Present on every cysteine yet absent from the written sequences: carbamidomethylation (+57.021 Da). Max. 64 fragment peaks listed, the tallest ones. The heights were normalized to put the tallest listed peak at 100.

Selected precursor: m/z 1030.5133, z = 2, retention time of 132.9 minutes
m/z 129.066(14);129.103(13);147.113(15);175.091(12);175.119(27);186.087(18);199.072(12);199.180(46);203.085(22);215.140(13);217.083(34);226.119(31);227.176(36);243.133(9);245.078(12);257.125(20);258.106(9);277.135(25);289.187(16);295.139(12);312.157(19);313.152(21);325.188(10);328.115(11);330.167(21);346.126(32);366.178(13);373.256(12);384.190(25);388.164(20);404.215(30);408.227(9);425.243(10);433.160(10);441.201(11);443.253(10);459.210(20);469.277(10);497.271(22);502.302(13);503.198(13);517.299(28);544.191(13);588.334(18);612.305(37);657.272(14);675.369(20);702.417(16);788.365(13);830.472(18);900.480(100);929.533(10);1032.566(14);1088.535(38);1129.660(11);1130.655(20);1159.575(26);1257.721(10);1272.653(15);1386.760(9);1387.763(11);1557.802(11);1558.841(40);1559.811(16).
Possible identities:
1. LITDESELAGMPQSAIDAAK 99%
PTMs: none; Monoisotopic mass: 2059.0143 Da; Precursor mass error: -1.1 ppm; Source protein: oligopeptidase A (prlC, B4F015); Protein positions: 180-199; Taxon: Proteus mirabilis; Residues the ladder does not order: T3-D4, E5-E7, G10-M11, P12-Q13
Labelled peaks: [(129.10, "y1-H2O"), (147.11, "y1"), (199.18, "a2"), (227.18, "b2"), (289.19, "y3"), (295.14, "int(PQS-H2O)"), (312.16, "int(ITD-H2O)"), (313.15, "int(PQS)"), (328.12, "int(TDE-H2O)"), (330.17, "int(ITD)"), (346.13, "int(TDE)"), (384.19, "int(PQSA)"), (404.22, "y4"), (425.24, "b4-H2O"), (433.16, "int(TDES)"), (443.25, "b4"), (459.21, "int(ITDE)"), (497.27, "int(PQSAI)"), (517.30, "y5"), (588.33, "y6"), (675.37, "y7"), (788.37, "b7"), (900.48, "y9"), (1088.54, "y11"), (1159.58, "y12"), (1272.65, "y13")]
Looks chimeric with: MAGQLGNEQVTVQSLEVVR/2 at m/z 1029.53, with y1 175.12, b2 203.09, y3 373.26, b4 388.16, y4 502.30, y6 702.42, y7 830.47, y10 1129.66, y11 1257.72, y12 1386.76

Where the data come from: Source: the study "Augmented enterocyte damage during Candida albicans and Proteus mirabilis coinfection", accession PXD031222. Organisms in this study: Candida albicans and Proteus mirabilis HI4320. Sample conditions: strain: HI4320; medium: KBM cell culture medium; treatment: none (unconditioned medium); time: 5 h. For digestion, trypsin was used. Measurements were performed with Q Exactive HF as the instrument.